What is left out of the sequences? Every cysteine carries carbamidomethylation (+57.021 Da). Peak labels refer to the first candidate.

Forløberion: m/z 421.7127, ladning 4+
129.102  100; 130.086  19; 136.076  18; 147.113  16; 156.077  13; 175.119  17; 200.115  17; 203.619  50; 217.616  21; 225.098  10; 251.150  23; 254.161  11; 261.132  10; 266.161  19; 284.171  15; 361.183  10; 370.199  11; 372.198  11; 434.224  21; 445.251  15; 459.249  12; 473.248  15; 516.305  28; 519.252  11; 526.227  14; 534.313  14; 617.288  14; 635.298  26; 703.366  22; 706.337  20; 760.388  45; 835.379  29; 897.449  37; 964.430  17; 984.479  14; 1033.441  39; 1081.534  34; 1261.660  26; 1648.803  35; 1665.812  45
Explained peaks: y1-H2O at 129.102, y1-NH3 at 130.086, y1 at 147.113, b1 at 200.115, b3++ at 217.616, b4++ at 261.132, y2-H2O at 266.161, y2 at 284.171, b3 at 434.224, y4-H2O at 516.305, b9++ at 526.227, y4 at 534.313, b5-H2O at 617.288, b5 at 635.298, b6 at 706.337, b7 at 835.379, b8 at 964.430, b9-H2O at 1033.441
Suggested sequence: [Carbamyl]-RPHSNAEESVHLHK (confidence 85%) or another sequence or form (confidence 15%)
Modified residues: carbamylation on the N-terminus; Molecular formula: C70H110N26O23; Precursor mass error: -1.2 ppm; Matched intensity: 47%; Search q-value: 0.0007; Protein match: Calponin-homology (CH) domain-containing protein (NEMVEDRAFT_v1g239614, A7RNL3); Location: 2278-2291; Taxon: Nematostella vectensis; Measured neutral mass: 1682.822 Da; Residues whose order the peaks leave open: P2-H3, H11-L12

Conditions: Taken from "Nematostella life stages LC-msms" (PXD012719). The specimen is from Nematostella vectensis. Digested with trypsin. The spectra were recorded on Q Exactive. Fragment m/z values are singly charged equivalents where a charge could be assigned, and as recorded otherwise.